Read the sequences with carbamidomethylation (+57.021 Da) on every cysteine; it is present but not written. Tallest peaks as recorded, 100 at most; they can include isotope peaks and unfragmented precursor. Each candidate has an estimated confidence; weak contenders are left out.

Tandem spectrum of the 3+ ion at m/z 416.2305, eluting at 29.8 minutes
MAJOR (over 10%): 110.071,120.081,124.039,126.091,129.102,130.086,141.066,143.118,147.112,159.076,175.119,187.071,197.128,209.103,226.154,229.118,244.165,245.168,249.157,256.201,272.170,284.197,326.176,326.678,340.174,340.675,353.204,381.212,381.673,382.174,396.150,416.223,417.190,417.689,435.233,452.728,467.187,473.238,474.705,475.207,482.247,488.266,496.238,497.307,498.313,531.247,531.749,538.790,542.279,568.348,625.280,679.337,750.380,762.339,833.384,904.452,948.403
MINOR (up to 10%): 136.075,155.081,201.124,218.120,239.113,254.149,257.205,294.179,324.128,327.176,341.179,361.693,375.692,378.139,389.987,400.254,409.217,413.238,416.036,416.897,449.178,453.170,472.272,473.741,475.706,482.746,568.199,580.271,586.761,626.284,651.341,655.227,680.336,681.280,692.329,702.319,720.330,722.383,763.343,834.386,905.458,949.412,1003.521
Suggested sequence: [+42.0106]-KIEEHAPGVPK
Confidence: confident
Modified residues: acetylation on the N-terminus | Elemental formula: C56H91N15O17 | Backbone bonds with an ion: 10 of 10 | Precursor neutral mass: 1245.670 Da | Stretches of unproven order: none
Explained peaks: 110.07 -> H immonium; 129.10 -> y1-H2O; 130.09 -> y1-NH3; 143.12 -> a1; 147.11 -> y1; 155.08 -> int(PG); 197.13 -> int(VP); 209.10 -> int(HA); 226.15 -> y2-H2O; 244.17 -> y2; 245.17 -> y2 13C; 249.16 -> y5++; 254.15 -> int(PGV); 256.20 -> a2; 257.21 -> a2 13C; 284.20 -> b2; 340.17 -> b5++; 340.68 -> b5++ 13C; 341.18 -> b5++ 13C2; 353.20 -> y7++; 375.69 -> b6++; 378.14 -> int(EEH-H2O); 396.15 -> int(EEH); 400.25 -> y4; 409.22 -> y8-NH3++; 413.24 -> b3; 452.73 -> b8++; 467.19 -> int(EEHA); 473.24 -> y9-H2O++; 473.74 -> y9-H2O++ 13C; 482.25 -> y9++; 482.75 -> y9++ 13C; 497.31 -> y5; 498.31 -> y5 13C; 538.79 -> y10++; 542.28 -> b4; 568.35 -> y6; 651.34 -> a5; 679.34 -> b5; 680.34 -> b5 13C; 722.38 -> a6; 750.38 -> b6; 904.45 -> b8; 905.46 -> b8 13C; 1003.52 -> b9

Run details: Sampled organism(s): Homo sapiens. Protease for the digest: trypsin. The experiment used HCD for fragmentation.